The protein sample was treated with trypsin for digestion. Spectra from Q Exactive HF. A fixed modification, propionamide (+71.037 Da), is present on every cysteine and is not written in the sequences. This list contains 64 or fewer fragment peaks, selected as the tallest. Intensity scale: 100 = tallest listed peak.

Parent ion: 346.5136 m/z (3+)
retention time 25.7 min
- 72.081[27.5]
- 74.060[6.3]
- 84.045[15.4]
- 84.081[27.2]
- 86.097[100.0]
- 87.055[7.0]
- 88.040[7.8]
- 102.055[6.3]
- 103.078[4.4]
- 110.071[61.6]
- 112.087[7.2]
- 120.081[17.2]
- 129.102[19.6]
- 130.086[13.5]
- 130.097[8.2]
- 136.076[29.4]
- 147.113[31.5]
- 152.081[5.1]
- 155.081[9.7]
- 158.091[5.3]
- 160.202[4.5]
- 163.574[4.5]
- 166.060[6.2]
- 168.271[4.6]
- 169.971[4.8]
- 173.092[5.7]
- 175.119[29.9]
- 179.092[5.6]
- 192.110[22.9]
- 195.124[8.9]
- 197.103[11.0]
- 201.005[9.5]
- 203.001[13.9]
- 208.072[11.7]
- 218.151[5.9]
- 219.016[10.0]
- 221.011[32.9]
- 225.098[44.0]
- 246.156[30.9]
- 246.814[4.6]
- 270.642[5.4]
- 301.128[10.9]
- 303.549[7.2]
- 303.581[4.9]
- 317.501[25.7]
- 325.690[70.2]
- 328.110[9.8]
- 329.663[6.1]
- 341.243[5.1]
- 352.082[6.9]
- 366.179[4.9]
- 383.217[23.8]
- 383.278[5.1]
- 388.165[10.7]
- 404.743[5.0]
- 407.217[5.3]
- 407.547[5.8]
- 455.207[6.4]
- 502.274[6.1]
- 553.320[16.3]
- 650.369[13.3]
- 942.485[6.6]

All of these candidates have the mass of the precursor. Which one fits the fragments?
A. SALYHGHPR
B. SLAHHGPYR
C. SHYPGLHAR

Chosen: C (SHYPGLHAR). Ion types: b and y; matched: 1 for A, 1 for B and 10 for C.

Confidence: 99%
Fragment matches: 86.097 = L/I immonium, 110.071 = H immonium, 112.087 = R-NH3 immonium, 136.076 = Y immonium, 155.081 = int PG, 158.091 = y1-NH3, 175.119 = y1, 192.110 = y3++, 197.103 = a2, 225.098 = b2, 246.156 = y2, 301.128 = int HY, 317.501 = y8+++, 325.690 = y6++, 383.217 = y3, 388.165 = b3, 407.217 = y7++, 553.320 = y5, 650.369 = y6